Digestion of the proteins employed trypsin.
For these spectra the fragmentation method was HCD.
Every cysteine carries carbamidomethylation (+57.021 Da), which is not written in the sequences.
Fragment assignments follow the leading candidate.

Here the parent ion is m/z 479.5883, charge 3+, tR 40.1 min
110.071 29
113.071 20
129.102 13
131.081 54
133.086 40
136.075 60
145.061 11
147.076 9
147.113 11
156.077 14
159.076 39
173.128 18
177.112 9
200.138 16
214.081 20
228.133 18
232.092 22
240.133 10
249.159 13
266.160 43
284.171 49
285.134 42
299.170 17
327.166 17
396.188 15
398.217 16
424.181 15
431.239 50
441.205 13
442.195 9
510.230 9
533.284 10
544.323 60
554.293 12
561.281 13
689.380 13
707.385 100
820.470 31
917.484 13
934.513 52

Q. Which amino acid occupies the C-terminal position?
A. Residue: lysine (K).

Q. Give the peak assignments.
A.
* 147.113 = y1 +K
* 284.171 = y2 +H
* 431.239 = y3 +F
* 544.323 = y4 +L
* 707.385 = y5 +Y
* 820.470 = y6 +I
* 934.513 = y7 +N
* 159.076 = b2 +AS
* 129.102 = y1-H2O
* 266.160 = y2-H2O
* 917.484 = y7-NH3
* 131.081 = a2
* 145.061 = internal-SG
* 200.138 = internal-IN-CO
* 214.081 = internal-SSG-H2O
* 228.133 = internal-IN
* 232.092 = internal-SSG
* 285.134 = internal-FH
* 398.217 = internal-LFH
* 561.281 = internal-YLFH
* 110.071 = Imm-H
* 136.075 = Imm-Y

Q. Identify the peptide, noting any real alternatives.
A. ASSGSINIYLFHK (firm)